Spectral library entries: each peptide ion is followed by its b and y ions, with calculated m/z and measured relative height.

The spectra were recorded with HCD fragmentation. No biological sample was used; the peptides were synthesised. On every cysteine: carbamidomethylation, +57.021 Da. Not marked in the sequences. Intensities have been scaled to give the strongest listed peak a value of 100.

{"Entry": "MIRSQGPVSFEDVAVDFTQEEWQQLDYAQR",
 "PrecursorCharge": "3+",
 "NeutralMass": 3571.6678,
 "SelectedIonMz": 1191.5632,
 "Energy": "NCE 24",
 "productMz": [175.119, 303.178, 374.215, 401.233, 537.278, 604.296, 616.324, 652.305, 673.345, 674.322, 723.856, 759.375, 765.389, 797.368, 808.909, 847.892, 866.422, 869.466, 893.448, 921.426, 939.956, 956.498, 978.940, 990.480, 1021.506, 1028.474, 1054.510, 1063.993, 1103.567, 1113.527, 1119.031, 1183.552, 1207.585, 1232.609, 1276.592, 1336.628, 1340.621, 1347.636, 1404.650, 1446.705, 1461.192, 1465.671, 1517.742, 1586.728, 1593.729, 1616.810, 1635.756, 1694.777, 1731.837, 1878.906, 1956.872],
 "y": [34, 53, 96, 7, 68, 7, 13, 100, 9, 20, 17, 25, 61, 8, 14, 7, 19, 28, 72, 7, 8, 13, 3, 11, 58, 4, 7, 5, 12, 3, 14, 29, 50, 9, 12, 32, 7, 11, 8, 21, 8, 25, 11, 4, 13, 19, 4, 9, 8, 4, 6],
 "annotation": ["y1", "y2", "y3", "b3", "y4", "y9^2", "b5", "y5", "b6", "b12^2", "b13^2", "b14^2", "y6", "y12^2", "b15^2", "y13^2", "b16^2", "b8", "y7", "y14^2", "b17^2", "b9", "y15^2", "b18^2", "y8", "y16^2", "b19^2", "y17^2", "b10", "y18^2", "b20^2", "b21^2", "y9", "b11", "b22^2", "y10", "b23^2", "b12", "b24^2", "b13", "b25^2", "y11", "b14", "y27^2", "y12", "b15", "b28^2", "y13", "b16", "b17", "y15"]}

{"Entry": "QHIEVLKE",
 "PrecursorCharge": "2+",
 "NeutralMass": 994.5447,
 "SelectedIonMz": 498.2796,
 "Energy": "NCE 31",
 "productMz": [148.060, 266.125, 276.155, 379.209, 389.239, 424.753, 434.250, 488.308, 508.251, 607.320, 617.350, 720.404, 730.435],
 "y": [33, 27, 100, 22, 32, 12, 25, 16, 16, 30, 25, 20, 41],
 "annotation": ["y1", "b2", "y2", "b3", "y3", "b7^2", "y7^2", "y4", "b4", "b5", "y5", "b6", "y6"]}

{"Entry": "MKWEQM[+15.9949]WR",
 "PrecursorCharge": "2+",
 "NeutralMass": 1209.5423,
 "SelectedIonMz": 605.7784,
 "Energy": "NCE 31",
 "productMz": [175.119, 260.143, 361.198, 446.222, 476.211, 540.258, 575.265, 636.292, 765.335, 951.414, 1079.509],
 "y": [7, 31, 6, 18, 4, 35, 4, 19, 36, 100, 6],
 "annotation": ["y1", "b2", "y2", "b3", "y6^2", "y7^2", "b4", "y4", "y5", "y6", "y7"]}

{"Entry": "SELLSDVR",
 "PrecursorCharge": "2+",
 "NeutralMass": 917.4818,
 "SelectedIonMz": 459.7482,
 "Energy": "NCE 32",
 "productMz": [175.119, 217.082, 274.187, 330.166, 389.214, 476.246, 589.330, 702.414, 831.457],
 "y": [9, 81, 100, 15, 5, 49, 64, 75, 2],
 "annotation": ["y1", "b2", "y2", "b3", "y3", "y4", "y5", "y6", "y7"]}

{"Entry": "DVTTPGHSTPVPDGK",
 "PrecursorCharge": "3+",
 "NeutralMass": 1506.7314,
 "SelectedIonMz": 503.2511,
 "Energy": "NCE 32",
 "productMz": [147.113, 204.134, 215.103, 306.671, 316.150, 319.161, 416.214, 469.241, 497.751, 515.282, 546.278, 546.770, 596.801, 612.335, 647.325, 713.383, 800.415, 937.474, 994.495, 1091.548, 1092.532],
 "y": [6, 40, 35, 2, 4, 6, 73, 19, 6, 2, 100, 48, 15, 21, 17, 8, 15, 4, 4, 12, 6],
 "annotation": ["y1", "y2", "b2", "y6^2", "b3", "y3", "y4", "y9^2", "y10^2", "y5", "y11^2", "b11^2", "y12^2", "y6", "y13^2", "y7", "y8", "y9", "y10", "y11", "b11"]}

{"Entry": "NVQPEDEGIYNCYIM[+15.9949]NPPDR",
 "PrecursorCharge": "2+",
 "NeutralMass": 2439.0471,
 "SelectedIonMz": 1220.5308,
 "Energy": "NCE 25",
 "productMz": [175.119, 214.119, 342.177, 387.199, 484.251, 598.294, 745.330, 812.342, 858.414, 982.448, 1021.477, 1049.946, 1113.975, 1145.511, 1163.509, 1181.508, 1295.551, 1458.614, 1628.720, 1956.810],
 "y": [3, 6, 13, 3, 33, 8, 8, 6, 6, 8, 4, 100, 23, 4, 3, 6, 9, 14, 7, 2],
 "annotation": ["y1", "b2", "b3", "y3", "y4", "y5", "y6", "b7", "y7", "b9", "y8", "y17^2", "y18^2", "b10", "y19^2", "y9", "y10", "y11", "y13", "b16"]}

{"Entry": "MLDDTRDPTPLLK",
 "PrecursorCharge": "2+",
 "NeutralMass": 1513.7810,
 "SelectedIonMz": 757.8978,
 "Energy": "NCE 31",
 "productMz": [147.113, 245.132, 260.197, 470.334, 520.809, 571.761, 668.434, 847.361, 1040.610, 1045.462, 1255.599, 1368.683],
 "y": [66, 21, 65, 85, 41, 20, 57, 100, 13, 79, 74, 41],
 "annotation": ["y1", "b2", "y2", "y4", "y9^2", "b10^2", "y6", "b7", "y9", "b9", "b11", "b12"]}

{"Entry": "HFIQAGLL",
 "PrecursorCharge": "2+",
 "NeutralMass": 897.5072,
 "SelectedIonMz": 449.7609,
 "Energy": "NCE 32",
 "productMz": [132.102, 245.186, 263.642, 285.135, 299.161, 398.219, 526.277, 597.314, 654.336, 767.420],
 "y": [66, 13, 39, 51, 18, 25, 58, 9, 100, 18],
 "annotation": ["y1", "y2", "b4^2", "b2", "b5^2", "b3", "b4", "b5", "b6", "b7"]}

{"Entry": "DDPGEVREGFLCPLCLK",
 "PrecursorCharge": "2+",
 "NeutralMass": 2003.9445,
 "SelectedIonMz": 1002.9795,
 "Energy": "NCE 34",
 "productMz": [147.113, 231.061, 260.197, 328.114, 385.135, 420.228, 514.178, 533.312, 551.744, 608.286, 613.246, 630.364, 688.301, 736.827, 746.394, 790.395, 839.426, 887.953, 898.390, 945.466, 1050.547, 1102.480, 1107.569, 1215.564, 1236.612, 1375.595],
 "y": [17, 2, 19, 2, 2, 34, 3, 3, 2, 3, 1, 28, 4, 2, 7, 8, 2, 100, 1, 4, 2, 6, 3, 8, 1, 11],
 "annotation": ["y1", "b2", "y2", "b3", "b4", "y3", "b5", "y4", "b10^2", "b11^2", "b6", "y5", "b12^2", "b13^2", "y12^2", "y6", "y14^2", "y15^2", "b8", "y16^2", "y8", "b10", "y9", "b11", "y10", "b12"]}